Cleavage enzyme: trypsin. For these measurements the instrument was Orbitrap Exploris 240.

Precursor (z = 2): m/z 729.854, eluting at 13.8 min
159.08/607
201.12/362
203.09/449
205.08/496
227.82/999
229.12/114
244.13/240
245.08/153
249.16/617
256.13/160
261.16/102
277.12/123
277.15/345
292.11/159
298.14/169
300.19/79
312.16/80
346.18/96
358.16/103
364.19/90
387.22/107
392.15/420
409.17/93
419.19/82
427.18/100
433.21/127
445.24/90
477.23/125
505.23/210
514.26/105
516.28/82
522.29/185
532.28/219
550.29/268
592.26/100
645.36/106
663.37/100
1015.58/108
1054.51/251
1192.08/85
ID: YLSSVLFEDISAD, probability 99%
PTMs: none; Elemental formula: C66H99N13O24; Backbone bonds with an ion: 7 of 12; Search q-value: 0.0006; Order taken from the database: Y1-L2, S4-V5, F7-D9, A12-D13
Peak assignments: 205.08 y2, 292.11 y3, 277.15 b2, 364.19 b3, 550.29 b5, 663.37 b6, 1054.51 b9, 346.18 b3-H2O, 433.21 b4-H2O, 532.28 b5-H2O, 645.36 b6-H2O, 249.16 a2, 522.29 a5, 300.19 SVL internal, 358.16 EDI internal, 387.22 LSSV internal, 392.15 FED internal, 505.23 LFED internal